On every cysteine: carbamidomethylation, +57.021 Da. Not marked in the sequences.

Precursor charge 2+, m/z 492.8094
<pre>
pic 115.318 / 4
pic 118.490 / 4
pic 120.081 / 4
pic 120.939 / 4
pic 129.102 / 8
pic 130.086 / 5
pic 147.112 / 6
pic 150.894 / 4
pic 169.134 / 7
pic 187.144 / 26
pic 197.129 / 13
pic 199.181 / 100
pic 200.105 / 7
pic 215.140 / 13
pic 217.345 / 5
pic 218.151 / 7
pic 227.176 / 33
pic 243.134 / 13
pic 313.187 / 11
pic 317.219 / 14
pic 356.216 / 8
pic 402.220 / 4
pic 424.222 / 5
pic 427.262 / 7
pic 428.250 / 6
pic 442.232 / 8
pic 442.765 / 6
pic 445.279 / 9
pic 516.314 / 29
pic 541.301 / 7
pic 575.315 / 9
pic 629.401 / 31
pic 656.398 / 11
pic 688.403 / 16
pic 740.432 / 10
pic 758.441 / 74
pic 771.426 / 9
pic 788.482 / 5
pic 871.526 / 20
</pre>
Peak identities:
* 147.112 = y1
* 218.151 = y2
* 317.219 = y3
* 445.279 = y4
* 516.314 = y5
* 629.401 = y6
* 758.441 = y7
* 871.526 = y8
* 227.176 = b2
* 356.216 = b3
* 129.102 = y1-H2O
* 130.086 = y1-NH3
* 428.250 = y4-NH3
* 740.432 = y7-H2O
* 427.262 = y8-H2O++
* 199.181 = a2
* 200.105 = internal AQ
* 215.140 = internal LE-CO
* 243.134 = internal LE
* 313.187 = internal IAQ
* 442.232 = internal EIAQ
Proposed peptide: LLEIAQVAK (confidence 99%)
PTMs: none
Molecular formula: C45H81N11O13
Calculated monoisotopic mass: 983.6015 Da
Precursor error: +2.8 ppm
Bonds covered: 8 of 8
Residues the ladder does not order: none

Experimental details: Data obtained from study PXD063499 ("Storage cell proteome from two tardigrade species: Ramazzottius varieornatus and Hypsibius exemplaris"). Species listed for the study: Ramazzottius varieornatus and Hypsibius exemplaris. Experimental condition: material: storage cells; treatment: starved 48 h. The peptides come from proteins digested with trypsin. Tandem mass spectra were obtained on Orbitrap Exploris 480 by means of HCD fragmentation.